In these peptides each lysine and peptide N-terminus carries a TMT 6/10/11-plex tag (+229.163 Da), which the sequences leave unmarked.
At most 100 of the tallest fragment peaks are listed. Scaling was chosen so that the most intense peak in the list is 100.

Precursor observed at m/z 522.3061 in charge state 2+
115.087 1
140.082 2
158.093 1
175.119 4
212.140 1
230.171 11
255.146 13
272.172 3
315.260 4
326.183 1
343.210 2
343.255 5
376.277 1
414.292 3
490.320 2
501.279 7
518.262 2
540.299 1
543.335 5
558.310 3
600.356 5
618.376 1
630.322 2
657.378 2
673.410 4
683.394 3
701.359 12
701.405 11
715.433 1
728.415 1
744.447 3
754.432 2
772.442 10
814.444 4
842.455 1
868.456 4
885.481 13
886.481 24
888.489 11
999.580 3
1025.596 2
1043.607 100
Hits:
* IAEGTAPR [almost certain]
Theoretical neutral mass: 1042.5974 Da
Mass error: +0.2 ppm
Share of listed intensity explained: 72%
Bonds covered: 7 of 7
Protein's organism: Mus musculus
Measured neutral mass: 1042.598 Da
Peptide ends: one end was not made by the enzyme
Order not fixed by the main ion series: none
Peak annotations: 158.093: y_1-NH3, 175.119: y_1, 230.171: whole tag, 255.146: y_2-NH3, 272.172: y_2, 315.260: a_1, 326.183: y_3-NH3, 343.210: y_3, 343.255: b_1, 414.292: b_2, 501.279: y_5, 543.335: b_3, 600.356: b_4, 630.322: y_6, 673.410: a_5, 683.394: b_5-H2O, 701.359: y_7, 701.405: b_5, 744.447: a_6, 754.432: b_6-H2O, 772.442: b_6, 1043.607: parent

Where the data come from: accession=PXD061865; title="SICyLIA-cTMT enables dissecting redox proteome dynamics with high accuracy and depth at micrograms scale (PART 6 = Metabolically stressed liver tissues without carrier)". The sample is from Mus musculus. Sample conditions: strain: C57BL/6J background; material: liver; tmt channels: wild type and ob/ob mouse livers. The protease here was trypsin. The mass spectrometer was Orbitrap Fusion Lumos. Processing: isotope clusters collapsed and converted to charge 1; other peaks left as measured.